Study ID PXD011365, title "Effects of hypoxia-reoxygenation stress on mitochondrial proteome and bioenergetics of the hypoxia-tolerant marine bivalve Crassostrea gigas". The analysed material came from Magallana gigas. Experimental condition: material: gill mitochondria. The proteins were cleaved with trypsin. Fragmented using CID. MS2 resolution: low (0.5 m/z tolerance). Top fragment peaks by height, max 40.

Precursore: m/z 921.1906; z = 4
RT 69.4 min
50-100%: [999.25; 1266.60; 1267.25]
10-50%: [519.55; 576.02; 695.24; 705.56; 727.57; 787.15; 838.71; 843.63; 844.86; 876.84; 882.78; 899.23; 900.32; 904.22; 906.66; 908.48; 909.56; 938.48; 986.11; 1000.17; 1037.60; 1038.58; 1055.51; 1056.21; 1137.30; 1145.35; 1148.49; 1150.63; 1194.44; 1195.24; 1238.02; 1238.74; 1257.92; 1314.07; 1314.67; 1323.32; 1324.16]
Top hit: VVLKDGDPNVIGSDYINANFITMDEDSSADPNKK - high
PTMs: none
Molecular formula: C158H249N41O58S
Precursor error: -5.0 ppm
Measured neutral mass: 3680.733 Da
Order not shown by the fragments: V1-D7, P8-N9, N19-K34
Interpreted peaks:
y16^2+	906.66
y18^2+	999.25
y19^2+	1055.51
y20^2+	1137.30
y21^2+	1194.44
y22^2+	1238.02
y23^2+	1266.60
y24^2+	1323.32
y24^3+	882.78
y27^3+	986.11
b7	727.57
b9	938.48
b10	1037.60
b10^2+	519.55
b11	1150.63
b11^2+	576.02
b14^2+	705.56
b15^2+	787.15
b16^2+	843.63
b17^2+	900.32
b10 M+1	1038.58